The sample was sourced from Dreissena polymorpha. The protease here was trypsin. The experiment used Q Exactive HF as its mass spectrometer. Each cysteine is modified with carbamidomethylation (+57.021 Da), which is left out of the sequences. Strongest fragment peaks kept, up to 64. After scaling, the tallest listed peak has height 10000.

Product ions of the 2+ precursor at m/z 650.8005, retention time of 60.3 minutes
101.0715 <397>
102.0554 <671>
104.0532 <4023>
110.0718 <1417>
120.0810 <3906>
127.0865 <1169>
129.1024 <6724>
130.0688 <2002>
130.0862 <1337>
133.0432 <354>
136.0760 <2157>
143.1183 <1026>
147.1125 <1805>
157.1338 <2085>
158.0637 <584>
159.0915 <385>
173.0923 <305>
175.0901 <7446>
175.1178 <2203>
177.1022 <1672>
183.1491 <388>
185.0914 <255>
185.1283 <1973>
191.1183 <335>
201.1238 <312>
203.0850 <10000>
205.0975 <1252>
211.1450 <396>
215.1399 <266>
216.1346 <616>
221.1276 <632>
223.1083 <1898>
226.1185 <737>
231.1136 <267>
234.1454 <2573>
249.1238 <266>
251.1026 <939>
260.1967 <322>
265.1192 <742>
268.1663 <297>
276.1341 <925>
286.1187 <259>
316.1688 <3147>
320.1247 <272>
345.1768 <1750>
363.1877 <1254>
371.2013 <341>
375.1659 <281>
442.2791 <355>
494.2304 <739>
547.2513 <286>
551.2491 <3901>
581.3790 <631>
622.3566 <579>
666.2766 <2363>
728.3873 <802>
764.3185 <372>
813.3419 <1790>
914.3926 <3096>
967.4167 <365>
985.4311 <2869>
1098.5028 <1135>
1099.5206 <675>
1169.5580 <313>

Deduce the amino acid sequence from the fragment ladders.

The neutral mass is 1299.586 Da for the 2+ precursor at m/z 650.8005.

From the C-terminus, the y series, with water plus one proton (19.018) as its origin:
y1 147.1125: +128.0947 = K
y2 234.1454: +87.0329 = S
y3 363.1877: +129.0423 = E
y4 494.2304: +131.0427 = M
y5 551.2491: +57.0187 = G
y6 666.2766: +115.0275 = D
y7 813.3419: +147.0653 = F
y8 914.3926: +101.0507 = T
y9 985.4311: +71.0385 = A
y11 1169.5580: +184.1269 = possibly A + L/I
Last y ion to whole peptide (MH+): 131.04 = M

Reading from the N-terminal end, the b series starts at a proton (1.007):
b2 203.0850: +202.0777 = possibly A + M, or D + S, or T + T
b3 316.1688: +113.0838 = L/I

Given the precursor mass, the b ion at 203.0850 and the y ion at 1169.5580 break bonds that are 71.04 apart: A

So the match is MALATFDGMESK, and its mass works out to 1299.584 Da. Note that the steps do not separate L from I.

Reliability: almost certain, 99%
Peak annotations: imm(E) = 102.06 | imm(M) = 104.05 | imm(F) = 120.08 | y1-H2O+ = 129.10 | y1-NH3+ = 130.09 | y1+ = 147.11 | internal AL-CO = 157.13 | internal AT = 173.09 | a2+ = 175.09 | internal AL = 185.13 | b2+ = 203.09 | y2-H2O+ = 216.13 | internal TF-CO = 221.13 | internal TF-H2O = 231.11 | y2+ = 234.15 | internal TF = 249.12 | b3+ = 316.17 | internal FDG = 320.12 | y3-H2O+ = 345.18 | y3+ = 363.19 | y4+ = 494.23 | y5+ = 551.25 | y6+ = 666.28 | y7+ = 813.34 | y8+ = 914.39 | y9-H2O+ = 967.42 | y9+ = 985.43 | y11+ = 1169.56